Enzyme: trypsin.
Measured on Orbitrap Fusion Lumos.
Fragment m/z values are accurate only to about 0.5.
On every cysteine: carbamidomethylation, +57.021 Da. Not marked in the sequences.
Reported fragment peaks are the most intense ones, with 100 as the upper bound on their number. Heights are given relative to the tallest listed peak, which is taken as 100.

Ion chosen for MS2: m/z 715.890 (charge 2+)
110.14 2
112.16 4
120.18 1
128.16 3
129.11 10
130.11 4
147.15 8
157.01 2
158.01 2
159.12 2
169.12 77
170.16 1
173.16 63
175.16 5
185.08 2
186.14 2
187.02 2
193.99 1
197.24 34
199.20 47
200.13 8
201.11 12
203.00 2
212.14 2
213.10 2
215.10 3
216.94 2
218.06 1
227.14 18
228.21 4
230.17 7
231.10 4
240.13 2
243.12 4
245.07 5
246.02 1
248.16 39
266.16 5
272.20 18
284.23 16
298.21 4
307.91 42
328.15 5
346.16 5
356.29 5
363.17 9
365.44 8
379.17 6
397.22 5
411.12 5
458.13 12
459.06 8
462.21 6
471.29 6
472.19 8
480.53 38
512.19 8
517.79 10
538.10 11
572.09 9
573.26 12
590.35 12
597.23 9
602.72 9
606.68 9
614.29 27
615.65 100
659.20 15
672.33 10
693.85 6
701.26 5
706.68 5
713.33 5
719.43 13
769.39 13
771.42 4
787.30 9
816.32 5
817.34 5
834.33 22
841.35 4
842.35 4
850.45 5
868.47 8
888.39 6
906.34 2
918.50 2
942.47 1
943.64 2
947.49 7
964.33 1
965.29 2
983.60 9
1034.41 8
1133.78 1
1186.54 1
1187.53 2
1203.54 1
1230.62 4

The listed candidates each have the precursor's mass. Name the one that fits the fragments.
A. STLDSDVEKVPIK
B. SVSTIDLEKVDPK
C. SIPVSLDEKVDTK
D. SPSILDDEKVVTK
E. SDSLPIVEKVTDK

C, sequence SIPVSLDEKVDTK.

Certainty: 99%
Assigned peaks:
y1	147.15
y2	248.16
y3	363.17
y4	462.21
y5	590.35
y6	719.43
y7	834.33
y8	947.49
y9	1034.41
y9++	517.79
y11	1230.62
y11++	615.65
y12++	672.33
b2	201.11
b3	298.21
b4	397.22
b6	597.23
b8	841.35
y1-H2O	129.11
y2-H2O	230.17
y3-NH3	346.16
y5-NH3	573.26
y7-H2O	816.32
y7-NH3	817.34
b4-H2O	379.17
a2	173.16